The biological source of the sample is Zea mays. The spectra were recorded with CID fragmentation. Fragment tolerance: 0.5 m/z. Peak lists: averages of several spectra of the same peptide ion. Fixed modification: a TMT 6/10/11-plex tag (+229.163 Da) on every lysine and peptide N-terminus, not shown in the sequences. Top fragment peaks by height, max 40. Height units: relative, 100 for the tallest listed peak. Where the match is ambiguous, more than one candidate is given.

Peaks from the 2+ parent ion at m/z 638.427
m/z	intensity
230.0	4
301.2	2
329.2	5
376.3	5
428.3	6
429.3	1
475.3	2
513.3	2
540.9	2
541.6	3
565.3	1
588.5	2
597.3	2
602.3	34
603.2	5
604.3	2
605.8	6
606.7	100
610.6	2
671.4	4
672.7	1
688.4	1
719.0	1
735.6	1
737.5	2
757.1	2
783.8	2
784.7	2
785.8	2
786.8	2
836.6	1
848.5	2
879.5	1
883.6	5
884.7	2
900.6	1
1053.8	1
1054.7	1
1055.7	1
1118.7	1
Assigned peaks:
mz,ion
376.3,y1 +K
475.3,y2 +V
588.5,y3 +L
329.2,b1 +V
428.3,b2 +V
541.6,b3 +I
688.4,b4 +M(ox)
900.6,b6 +LV
671.4,b4-NH3
883.6,b6-NH3
301.2,a1
429.3,b2 13C
884.7,b6-NH3 13C
Candidates, best first:
* VVIM(ox)LVK [90%]
Calculated mass: 1274.8402 Da
Intensity explained: 18%
Bonds covered: 6 of 6
Order taken from the database: none